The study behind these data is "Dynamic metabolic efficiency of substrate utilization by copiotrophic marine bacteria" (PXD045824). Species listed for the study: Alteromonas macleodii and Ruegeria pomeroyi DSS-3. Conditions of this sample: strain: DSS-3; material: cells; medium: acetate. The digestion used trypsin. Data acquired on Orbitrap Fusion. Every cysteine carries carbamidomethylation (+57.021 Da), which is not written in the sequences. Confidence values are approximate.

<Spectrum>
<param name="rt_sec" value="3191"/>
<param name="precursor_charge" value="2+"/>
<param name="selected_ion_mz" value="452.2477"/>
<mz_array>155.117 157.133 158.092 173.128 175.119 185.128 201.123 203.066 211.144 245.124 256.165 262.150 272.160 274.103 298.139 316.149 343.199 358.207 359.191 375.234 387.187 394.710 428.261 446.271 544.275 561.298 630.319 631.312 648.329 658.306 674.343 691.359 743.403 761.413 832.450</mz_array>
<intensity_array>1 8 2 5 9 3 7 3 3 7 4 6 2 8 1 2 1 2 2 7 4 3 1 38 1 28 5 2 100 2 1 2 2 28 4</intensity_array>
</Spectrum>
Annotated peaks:
648.329,y6
446.271,y4
761.413,y7
561.298,y5
175.119,y1
274.103,int(SDA)
157.133,int(AI-CO)
201.123,int(IS)
375.234,y3
245.124,y2-NH3
262.150,y2
630.319,y6-H2O
173.128,int(IS-CO)
387.187,int(AISD)
832.450,y8
256.165,b3
185.128,int(AI)
203.066,int(SD)
158.092,y1-NH3
743.403,y7-H2O
272.160,int(AIS)
358.207,y3-NH3
316.149,int(ISD)
298.139,int(ISD-H2O)
343.199,b4
544.275,y5-NH3
428.261,y4-H2O
ID: AAISDAISR
Certainty: very strong
Elemental formula: C37H66N12O14; Theoretical neutral mass: 902.4821 Da; Error: -1.4 ppm; Bond coverage: 8 of 8; From protein: Leucine-binding protein domain-containing protein (SPO0398, Q5LWE4); Residues: 190-198; Organism: Ruegeria pomeroyi; Order taken from the database: none